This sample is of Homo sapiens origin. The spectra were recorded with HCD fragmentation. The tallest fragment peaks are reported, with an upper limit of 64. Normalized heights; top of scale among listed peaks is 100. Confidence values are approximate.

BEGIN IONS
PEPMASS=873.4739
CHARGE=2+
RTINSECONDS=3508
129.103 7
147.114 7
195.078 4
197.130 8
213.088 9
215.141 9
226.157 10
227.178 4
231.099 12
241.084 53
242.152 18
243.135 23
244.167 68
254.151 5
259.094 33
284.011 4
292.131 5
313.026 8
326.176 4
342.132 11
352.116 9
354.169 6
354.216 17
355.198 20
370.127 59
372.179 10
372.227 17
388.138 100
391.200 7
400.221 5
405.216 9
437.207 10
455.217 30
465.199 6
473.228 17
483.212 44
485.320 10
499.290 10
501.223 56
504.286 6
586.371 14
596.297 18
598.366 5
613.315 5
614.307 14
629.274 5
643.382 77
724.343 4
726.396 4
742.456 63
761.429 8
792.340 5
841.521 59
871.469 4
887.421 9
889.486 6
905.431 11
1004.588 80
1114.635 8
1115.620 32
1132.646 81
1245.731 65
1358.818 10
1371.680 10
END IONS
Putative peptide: EEEIIQYVVGTLQPK (prob. 0.99)
Mods: none
From protein: Activity-regulated cytoskeleton-associated protein (ARC, Q7LC44)
Protein positions: 318-332
Precursor neutral mass: 1744.933 Da
Fragment annotation: y1 147.114, y2 244.167, y3 372.227, y6 643.382, y7 742.456, y8 841.521, y9 1004.588, y10 1132.646, y11 1245.731, y12 1358.818, b2 259.094, b3 388.138, b4 501.223, b5 614.307, b7 905.431, y1-H2O 129.103, y2-H2O 226.157, y3-H2O 354.216, y3-NH3 355.198, y10-H2O 1114.635, y10-NH3 1115.620, b2-H2O 241.084, b3-H2O 370.127, b4-H2O 483.212, b5-H2O 596.297, b7-H2O 887.421, a2 231.099, a4 473.228, TL-H2O internal 197.130, TL internal 215.141, II internal 227.178, IQ internal 242.152, EI internal 243.135, QY internal 292.131, EEI-H2O internal 354.169, EEI internal 372.179, QYV internal 391.200, GTLQ internal 400.221, IQY internal 405.216, IQYV internal 504.286